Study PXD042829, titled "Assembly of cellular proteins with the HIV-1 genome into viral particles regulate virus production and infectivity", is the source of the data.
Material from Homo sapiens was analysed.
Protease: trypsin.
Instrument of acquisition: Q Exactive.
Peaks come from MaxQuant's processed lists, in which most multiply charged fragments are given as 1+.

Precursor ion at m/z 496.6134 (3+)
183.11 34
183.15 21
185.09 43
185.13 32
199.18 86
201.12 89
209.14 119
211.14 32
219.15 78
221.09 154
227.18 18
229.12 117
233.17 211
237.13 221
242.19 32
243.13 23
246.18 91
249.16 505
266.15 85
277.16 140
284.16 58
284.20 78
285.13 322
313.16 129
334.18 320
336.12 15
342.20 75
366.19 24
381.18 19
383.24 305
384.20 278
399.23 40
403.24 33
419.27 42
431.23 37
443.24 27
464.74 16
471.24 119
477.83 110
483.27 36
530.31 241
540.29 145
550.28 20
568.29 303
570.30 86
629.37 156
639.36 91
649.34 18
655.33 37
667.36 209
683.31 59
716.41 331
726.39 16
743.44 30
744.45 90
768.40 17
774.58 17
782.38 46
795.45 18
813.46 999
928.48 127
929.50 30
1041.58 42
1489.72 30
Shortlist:
#1 LYGLLDPSVFHVK (99%)
Modifications: none
Precursor error: -0.0 ppm
Share of listed intensity explained: 78%
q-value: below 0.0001
Measured neutral mass: 1486.818 Da
Order not shown by the fragments: L1-Y2, V12-K13
Annotation: {"185.09": "PS internal", "199.18": "LL-CO internal", "201.12": "LD-CO internal", "209.14": "HV-CO internal", "221.09": "YG internal", "227.18": "LL internal", "229.12": "LD internal", "237.13": "HV internal", "246.18": "y2+", "249.16": "a2+", "266.15": "PSV-H2O internal", "277.16": "b2+", "284.16": "PSV internal", "284.20": "GLL internal", "285.13": "FH internal", "334.18": "b3+", "342.20": "LLD internal", "383.24": "y3+", "384.20": "VFH internal", "399.23": "GLLD internal", "431.23": "PSVF internal", "464.74": "y8++", "471.24": "SVFH internal", "483.27": "VFHV internal", "530.31": "y4+", "568.29": "PSVFH internal", "629.37": "y5+", "667.36": "PSVFHV internal", "716.41": "y6+", "795.45": "y7-H2O+", "813.46": "y7+", "928.48": "y8+", "1041.58": "y9+"}